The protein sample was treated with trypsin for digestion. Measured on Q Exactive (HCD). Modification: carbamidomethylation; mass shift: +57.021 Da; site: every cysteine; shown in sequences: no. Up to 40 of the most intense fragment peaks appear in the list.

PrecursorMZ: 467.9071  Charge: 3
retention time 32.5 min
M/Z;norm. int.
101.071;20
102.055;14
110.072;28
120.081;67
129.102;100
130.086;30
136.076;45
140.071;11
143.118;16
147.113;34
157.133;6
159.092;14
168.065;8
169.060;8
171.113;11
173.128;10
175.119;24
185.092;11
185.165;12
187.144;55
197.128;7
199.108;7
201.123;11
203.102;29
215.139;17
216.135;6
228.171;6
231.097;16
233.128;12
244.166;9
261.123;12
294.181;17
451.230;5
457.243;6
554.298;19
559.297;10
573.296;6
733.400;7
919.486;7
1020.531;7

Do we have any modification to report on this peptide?
No, none to report.

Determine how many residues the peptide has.
Residues: 11.

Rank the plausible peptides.
TEVKDFQPYFK
Confidence: 0.99
Runners-up: none close

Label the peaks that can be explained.
- y(1), 147.113
- y(2), 294.181
- y(3), 457.243
- y(4), 554.298
- b(2), 231.097
- y(1)-H2O, 129.102
- y(1)-NH3, 130.086
- a(2), 203.102
- Imm-Q, 101.071
- Imm-E, 102.055
- Imm-F, 120.081
- Imm-Y, 136.076

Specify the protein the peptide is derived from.
Peroxiredoxin-like 2A (PRXL2A, Q9BRX8), residues 119 to 129.